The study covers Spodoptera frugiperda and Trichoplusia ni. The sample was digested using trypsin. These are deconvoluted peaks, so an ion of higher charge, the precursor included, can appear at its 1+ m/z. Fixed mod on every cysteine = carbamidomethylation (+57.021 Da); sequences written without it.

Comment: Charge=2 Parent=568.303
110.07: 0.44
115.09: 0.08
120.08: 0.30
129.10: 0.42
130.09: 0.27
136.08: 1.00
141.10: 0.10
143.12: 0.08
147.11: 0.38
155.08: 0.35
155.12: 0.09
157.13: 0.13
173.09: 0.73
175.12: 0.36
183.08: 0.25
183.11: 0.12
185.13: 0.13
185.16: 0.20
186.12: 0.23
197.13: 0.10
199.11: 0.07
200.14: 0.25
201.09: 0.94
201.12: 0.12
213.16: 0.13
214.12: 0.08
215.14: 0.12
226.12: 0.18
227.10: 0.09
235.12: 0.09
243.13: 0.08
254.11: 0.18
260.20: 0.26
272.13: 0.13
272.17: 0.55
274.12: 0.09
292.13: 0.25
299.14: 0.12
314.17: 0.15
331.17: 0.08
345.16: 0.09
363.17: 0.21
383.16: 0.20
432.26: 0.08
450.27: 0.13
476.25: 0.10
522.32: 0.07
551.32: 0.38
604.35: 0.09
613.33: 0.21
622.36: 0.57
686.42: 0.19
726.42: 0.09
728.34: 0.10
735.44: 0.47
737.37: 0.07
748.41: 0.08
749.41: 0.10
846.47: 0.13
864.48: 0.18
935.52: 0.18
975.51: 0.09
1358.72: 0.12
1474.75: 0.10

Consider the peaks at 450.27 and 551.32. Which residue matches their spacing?
Gap: 101.05 | Match: threonine (T) | Residue mass: 101.05

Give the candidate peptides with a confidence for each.
#1 EAAELATW(kyn)IK	0.90

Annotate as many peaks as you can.
129.10 y1-18, 130.09 y1-17, 147.11 y1, 173.09 a2, 183.08 b2-18, 201.09 b2, 254.11 b3-18, 260.20 y2, 272.13 b3, 314.17 AEL internal, 345.16 ATW(kyn)-18 internal, 363.17 ATW(kyn) internal, 383.16 b4-18, 432.26 y3-18, 450.27 y3, 551.32 y4, 604.35 y5-18, 622.36 y5, 735.44 y6, 846.47 y7-18, 864.48 y7, 935.52 y8

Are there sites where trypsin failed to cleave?
Missed sites: 0.

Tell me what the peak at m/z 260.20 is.
At m/z 260.20 the ion is y2, which denotes the last 2 residues (IK), charge 1+.